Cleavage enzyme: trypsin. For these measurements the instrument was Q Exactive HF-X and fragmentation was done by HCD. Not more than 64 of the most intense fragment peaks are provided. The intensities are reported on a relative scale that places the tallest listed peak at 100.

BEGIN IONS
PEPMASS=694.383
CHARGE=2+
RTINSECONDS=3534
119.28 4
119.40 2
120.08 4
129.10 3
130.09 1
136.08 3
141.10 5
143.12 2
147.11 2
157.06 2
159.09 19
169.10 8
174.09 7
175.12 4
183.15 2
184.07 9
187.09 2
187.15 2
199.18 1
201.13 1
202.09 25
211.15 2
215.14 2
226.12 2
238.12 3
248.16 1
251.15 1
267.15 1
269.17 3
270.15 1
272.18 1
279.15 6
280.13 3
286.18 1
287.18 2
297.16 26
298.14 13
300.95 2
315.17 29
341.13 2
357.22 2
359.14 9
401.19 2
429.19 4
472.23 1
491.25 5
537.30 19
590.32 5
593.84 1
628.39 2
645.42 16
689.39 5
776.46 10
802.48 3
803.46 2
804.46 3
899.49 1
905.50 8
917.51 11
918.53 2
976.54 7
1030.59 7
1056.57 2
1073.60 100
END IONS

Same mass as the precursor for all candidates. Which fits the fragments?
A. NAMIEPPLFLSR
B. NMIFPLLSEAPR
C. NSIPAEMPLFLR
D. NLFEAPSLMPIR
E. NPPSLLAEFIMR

C, i.e. NSIPAEMPLFLR. Series b and y, matched ions: 1 for A, 1 for B, 10 for C, 1 for D and 1 for E.

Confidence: firm
Peak labels:
y9	1073.60
b3	315.17
b3-H2O	297.16
b2	202.09
y9++	537.30
y5	645.42
b3-NH3	298.14
y6	776.46
b2-H2O	184.07
y7	905.50
internal-PA	169.10
y8	976.54
a2	174.09
internal-PA-CO	141.10
internal-PAEM	429.19
y1	175.12
Imm-F	120.08
internal-IP	211.15
a3	287.18
internal-IP-CO	183.15
y9-NH3	1056.57
y5-NH3	628.39
y10++	593.84
internal-SI	201.13